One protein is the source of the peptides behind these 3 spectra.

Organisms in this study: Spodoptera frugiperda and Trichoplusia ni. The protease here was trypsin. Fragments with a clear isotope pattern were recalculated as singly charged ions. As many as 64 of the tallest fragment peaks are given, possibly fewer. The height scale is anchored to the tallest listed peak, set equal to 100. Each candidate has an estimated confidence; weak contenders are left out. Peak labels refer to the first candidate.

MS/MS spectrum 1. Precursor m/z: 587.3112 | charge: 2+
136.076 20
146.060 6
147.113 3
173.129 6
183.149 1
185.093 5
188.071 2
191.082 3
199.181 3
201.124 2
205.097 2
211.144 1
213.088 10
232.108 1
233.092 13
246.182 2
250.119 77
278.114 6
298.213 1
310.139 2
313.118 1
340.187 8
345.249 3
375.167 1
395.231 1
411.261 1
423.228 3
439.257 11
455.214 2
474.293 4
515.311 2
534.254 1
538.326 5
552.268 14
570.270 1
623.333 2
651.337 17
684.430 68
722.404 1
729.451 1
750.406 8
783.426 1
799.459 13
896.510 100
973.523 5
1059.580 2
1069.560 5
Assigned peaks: 896.510 is y8, 250.119 is a2, 684.430 is y6, 136.076 is Y immonium, 651.337 is internal PDPLEV, 552.268 is internal PDPLE, 799.459 is y7, 439.257 is internal PLEV, 213.088 is internal PD, 340.187 is internal PLE, 278.114 is b2, 538.326 is internal PLEVV, 185.093 is internal PD-CO, 474.293 is y4, 345.249 is y3, 423.228 is internal PDPL, 147.113 is y1, 1059.580 is y9, 455.214 is internal DPLE, 246.182 is y2, 310.139 is internal PDP, 211.144 is internal PL, 375.167 is b3, 183.149 is internal PL-CO
Candidate: NYPDPLEVVK
Estimated confidence: firm

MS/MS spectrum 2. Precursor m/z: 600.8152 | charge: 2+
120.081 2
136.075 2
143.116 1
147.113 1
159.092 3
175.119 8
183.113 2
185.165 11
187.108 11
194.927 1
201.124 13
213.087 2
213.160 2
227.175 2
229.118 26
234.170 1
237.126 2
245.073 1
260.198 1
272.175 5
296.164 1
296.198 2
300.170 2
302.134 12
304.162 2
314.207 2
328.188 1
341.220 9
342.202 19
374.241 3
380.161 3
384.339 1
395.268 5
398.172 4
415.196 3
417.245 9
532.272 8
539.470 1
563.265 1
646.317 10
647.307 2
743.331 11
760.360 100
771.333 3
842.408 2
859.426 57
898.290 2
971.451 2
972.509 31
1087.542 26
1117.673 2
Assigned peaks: 760.360 is y6, 859.426 is y7, 972.509 is y8, 1087.542 is y9, 229.118 is b2, 342.202 is b3, 201.124 is a2, 743.331 is y6-NH3, 185.165 is internal LV-CO, 646.317 is y5, 417.245 is y3, 175.119 is y1, 532.272 is y4, 213.160 is internal LV, 314.207 is a3, 304.162 is y2, 328.188 is internal DLV
Candidate: LDLVNNDIER
Estimated confidence: firm

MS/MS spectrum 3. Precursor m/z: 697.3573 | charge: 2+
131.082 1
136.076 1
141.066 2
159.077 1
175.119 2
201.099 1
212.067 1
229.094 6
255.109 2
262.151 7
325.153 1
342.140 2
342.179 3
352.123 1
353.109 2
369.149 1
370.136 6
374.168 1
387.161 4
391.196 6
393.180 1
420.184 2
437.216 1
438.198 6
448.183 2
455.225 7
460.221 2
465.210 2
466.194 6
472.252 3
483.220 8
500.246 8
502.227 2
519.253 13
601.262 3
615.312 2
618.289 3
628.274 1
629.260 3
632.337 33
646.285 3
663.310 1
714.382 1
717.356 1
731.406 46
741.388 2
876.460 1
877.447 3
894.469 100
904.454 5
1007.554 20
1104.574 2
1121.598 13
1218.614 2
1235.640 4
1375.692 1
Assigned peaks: 894.469 is y7, 731.406 is y6, 632.337 is y5, 1007.554 is y8, 519.253 is y4, 1121.598 is y9, 483.220 is b5-NH3, 500.246 is b5, 262.151 is y2, 391.196 is y3, 370.136 is b4-NH3, 229.094 is internal NN, 387.161 is b4, 1235.640 is y10, 472.252 is a5, 342.179 is internal NNL, 646.285 is b6-NH3, 877.447 is y7-NH3, 175.119 is y1, 502.227 is y4-NH3, 1218.614 is y10-NH3, 1104.574 is y9-NH3, 255.109 is b3-H2O, 141.066 is b2-H2O, 615.312 is y5-NH3, 159.077 is b2, 714.382 is y6-NH3, 369.149 is b4-H2O, 374.168 is y3-NH3, 663.310 is b6, 201.099 is internal NN-CO, 136.076 is Y immonium, 876.460 is y7-H2O, 131.082 is a2
Candidate: GTNNLYVLQESR
Estimated confidence: firm

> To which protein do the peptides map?
Isoleucine--tRNA ligase, cytoplasmic (LOC113503469, A0A7E5WKN8, Trichoplusia ni).

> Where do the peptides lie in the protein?
GTNNLYVLQESR (252-263), NYPDPLEVVK (608-617), LDLVNNDIER (805-814).

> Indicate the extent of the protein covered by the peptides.
Coverage by residue: 32 of 1213 (3%).